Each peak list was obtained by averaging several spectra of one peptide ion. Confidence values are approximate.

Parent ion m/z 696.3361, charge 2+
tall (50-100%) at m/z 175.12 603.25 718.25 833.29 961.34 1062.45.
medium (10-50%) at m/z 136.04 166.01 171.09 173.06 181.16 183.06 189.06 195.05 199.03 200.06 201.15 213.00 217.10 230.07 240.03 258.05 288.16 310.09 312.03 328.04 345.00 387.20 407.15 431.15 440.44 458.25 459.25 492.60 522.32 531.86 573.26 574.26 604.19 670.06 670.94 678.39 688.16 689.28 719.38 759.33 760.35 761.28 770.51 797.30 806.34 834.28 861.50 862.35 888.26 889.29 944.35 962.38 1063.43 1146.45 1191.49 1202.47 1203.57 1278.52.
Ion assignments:
mz,ion
175.12,y1
288.16,y2
387.20,y3
603.25,y5
718.25,y6
833.29,y7
961.34,y8
1062.45,y9
531.86,y9^2+
1191.49,y10
1278.52,y11
201.15,b2
431.15,b4
944.35,y8-17
183.06,b2-18
312.03,b3-18
173.06,a2
604.19,y5 isotope
719.38,y6 isotope
834.28,y7 isotope
962.38,y8 isotope
1063.43,y9 isotope
Best hit: LSETQDDSEVLR [99%]
Modified residues: none | Elemental formula: C56H94N16O25 | Theoretical neutral mass: 1390.6576 Da | Share of listed intensity explained: 47% | Order not shown by the fragments: S8-E9

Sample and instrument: Sample organism: Zea mays. Spectra were acquired by HCD fragmentation. Fragment masses are of low resolution, good to about 0.5 m/z.